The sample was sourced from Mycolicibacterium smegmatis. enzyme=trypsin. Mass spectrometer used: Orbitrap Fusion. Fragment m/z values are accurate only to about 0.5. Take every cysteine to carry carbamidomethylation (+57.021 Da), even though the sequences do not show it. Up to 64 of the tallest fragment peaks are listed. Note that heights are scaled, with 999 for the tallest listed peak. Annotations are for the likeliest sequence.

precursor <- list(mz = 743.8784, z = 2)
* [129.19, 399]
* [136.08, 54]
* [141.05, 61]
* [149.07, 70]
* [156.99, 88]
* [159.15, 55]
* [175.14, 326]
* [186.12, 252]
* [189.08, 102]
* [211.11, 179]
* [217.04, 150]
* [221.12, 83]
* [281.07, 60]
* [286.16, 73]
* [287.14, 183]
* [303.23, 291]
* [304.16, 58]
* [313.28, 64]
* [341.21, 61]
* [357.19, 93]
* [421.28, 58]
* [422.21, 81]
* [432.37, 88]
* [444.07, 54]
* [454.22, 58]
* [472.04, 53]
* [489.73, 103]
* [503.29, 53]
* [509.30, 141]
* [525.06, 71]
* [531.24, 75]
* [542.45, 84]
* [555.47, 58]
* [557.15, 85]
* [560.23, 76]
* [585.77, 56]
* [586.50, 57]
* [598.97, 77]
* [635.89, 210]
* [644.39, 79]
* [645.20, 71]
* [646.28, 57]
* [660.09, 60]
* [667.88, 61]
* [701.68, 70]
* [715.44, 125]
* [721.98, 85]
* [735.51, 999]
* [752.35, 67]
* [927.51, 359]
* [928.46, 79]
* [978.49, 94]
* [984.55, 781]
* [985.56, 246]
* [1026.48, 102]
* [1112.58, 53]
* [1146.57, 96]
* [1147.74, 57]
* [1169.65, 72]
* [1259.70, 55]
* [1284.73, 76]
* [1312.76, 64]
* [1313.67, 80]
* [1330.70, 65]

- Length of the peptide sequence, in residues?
  Its length is 14 residues.

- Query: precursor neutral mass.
  Neutral mass: 1485.742 Da; formula: (m/z − 1.00728) × 2.

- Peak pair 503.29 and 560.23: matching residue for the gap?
  That is a gap of 56.94, so it matches glycine (G) (residue mass 57.02).

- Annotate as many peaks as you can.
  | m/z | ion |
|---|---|
| 984.55 | y9 |
| 927.51 | y8 |
| 175.14 | y1 |
| 303.23 | y2 |
| 985.56 | y9 isotope |
| 635.89 | y12++ |
| 217.04 | b2 |
| 715.44 | y6 |
| 189.08 | a2 |
| 357.19 | b4-H2O |
| 432.37 | y3 |
| 557.15 | y10++ |
| 422.21 | b9++ |
| 644.39 | y5 |
| 560.23 | b6 |
| 1284.73 | a13 |
| 531.24 | y4 |
| 286.16 | y2-NH3 |
| 1169.65 | y11 |
| 1312.76 | b13 |
| 503.29 | b5 |
| 1112.58 | y10 |

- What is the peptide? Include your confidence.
  SETGKGPDALVEQR
Assignment confidence: 99%

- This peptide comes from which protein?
  Enoyl-CoA hydratase EchA19 (echA19, A0R4Q3), residues 2 to 15.

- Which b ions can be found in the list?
  b2, b5, b6, b9 and b13.

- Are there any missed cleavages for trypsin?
  Count: 1. Location: after K5.

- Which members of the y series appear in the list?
  y1, y2, y3, y4, y5, y6, y8, y9, y10, y11 and y12.